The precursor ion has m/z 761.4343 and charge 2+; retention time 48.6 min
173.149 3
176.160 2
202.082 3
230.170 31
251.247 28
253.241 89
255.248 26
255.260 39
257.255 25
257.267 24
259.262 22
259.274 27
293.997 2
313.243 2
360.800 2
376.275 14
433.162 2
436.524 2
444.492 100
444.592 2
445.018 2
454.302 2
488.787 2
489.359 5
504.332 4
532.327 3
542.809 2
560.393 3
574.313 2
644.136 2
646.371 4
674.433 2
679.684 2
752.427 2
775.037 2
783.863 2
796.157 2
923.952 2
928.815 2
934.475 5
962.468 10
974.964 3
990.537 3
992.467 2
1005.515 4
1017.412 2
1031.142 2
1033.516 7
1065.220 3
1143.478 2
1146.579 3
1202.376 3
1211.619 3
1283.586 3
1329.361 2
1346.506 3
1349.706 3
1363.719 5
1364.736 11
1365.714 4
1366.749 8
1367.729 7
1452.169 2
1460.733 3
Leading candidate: SSK[TMT6plex]NDSNAIK[TMT6plex]
Chance of being right: 0.85
Lower-ranked matches: none
PTMs: a TMT 6/10/11-plex tag on K3 and a TMT 6/10/11-plex tag on K10
Elemental formula: C58[13C]8H114N16[15N]2O22
Monoisotopic mass: 1520.8564 Da
Error: -1.6 ppm
Matched intensity: 17%
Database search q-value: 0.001
From protein: ADP/ATP translocase (MGAL_10B012675, A0A8B6GV47)
Location: 101-110
Species: Mytilus galloprovincialis
Order not fixed by the main ion series: S1-K3, D5-S6
Assigned peaks:
cleaved tag 230.17
y1 376.28
y2 489.36
a3 504.33
b3 532.33
y3 560.39
b4 646.37
y4 674.43
precursor-H2O²⁺ 752.43
a7 934.48
b7 962.47
y7 990.54
a8 1005.52
b8 1033.52
b9 1146.58

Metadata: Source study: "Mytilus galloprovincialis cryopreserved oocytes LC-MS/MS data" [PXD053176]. Sample source (organism): Mytilus galloprovincialis. Recorded for this sample: material: oocytes; multiplexed conditions: seawater control, DMSO 1.5 M, ethylene glycol 1.5 M, each cryoprotectant with flash freezing or monitored slow freezing; fraction: 3. Digestion: trypsin. Acquisition instrument: LTQ Orbitrap Elite.